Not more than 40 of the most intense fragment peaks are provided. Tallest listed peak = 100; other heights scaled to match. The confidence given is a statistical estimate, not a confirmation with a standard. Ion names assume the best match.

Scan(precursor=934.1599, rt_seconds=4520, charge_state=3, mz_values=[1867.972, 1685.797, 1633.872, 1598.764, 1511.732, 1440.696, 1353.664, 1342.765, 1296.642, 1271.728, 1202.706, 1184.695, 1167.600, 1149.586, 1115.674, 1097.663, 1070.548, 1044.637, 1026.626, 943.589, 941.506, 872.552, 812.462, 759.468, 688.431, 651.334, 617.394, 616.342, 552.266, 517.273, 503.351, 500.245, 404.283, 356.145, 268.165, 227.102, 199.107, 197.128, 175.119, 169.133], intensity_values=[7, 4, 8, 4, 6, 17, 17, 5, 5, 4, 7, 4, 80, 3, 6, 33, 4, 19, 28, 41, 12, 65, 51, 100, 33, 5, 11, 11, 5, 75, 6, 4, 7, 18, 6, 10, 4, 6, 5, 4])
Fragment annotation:
175.119	y1
517.273	y5
616.342	y6
812.462	y8
941.506	y9
1070.548	y10
1167.600	y11
1296.642	y12
1353.664	y13
1440.696	y14
1511.732	y15
1598.764	y16
1685.797	y17
404.283	b1
503.351	b2
617.394	b3
688.431	b4
759.468	b5
872.552	b6
943.589	b7
1044.637	b8
1115.674	b9
1202.706	b10
1633.872	b15
500.245	y5-NH3
1026.626	b8-H2O
1097.663	b9-H2O
1184.695	b10-H2O
1271.728	b11-H2O
1342.765	b12-H2O
169.133	internal PV-CO
197.128	internal PV
199.107	internal EP-CO
227.102	internal EP
356.145	internal EPE
552.266	internal PEEPV
651.334	internal PEEPVV
Best match: [+304.2071]-VVNAAIATASSASGEPEEPVVPSASR
Certainty: 0.99
Not ruled out: nothing close
PTMs: a TMTpro tag on the N-terminus
Chemical formula: C113[13C]7H199N31[15N]2O43
Calculated mass: 2799.4575 Da
Share of listed intensity explained: 98%
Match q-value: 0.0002
Order not shown by the fragments: P19-V20, P22-S25

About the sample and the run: The sample comes from Rattus norvegicus. Conditions of this sample: material: hippocampus; time: young adult (8 weeks old at start); tmt mix: ethanol gavage and water gavage rats; fraction: 24. Proteolysis was carried out with trypsin. Instrument used: Q Exactive HF.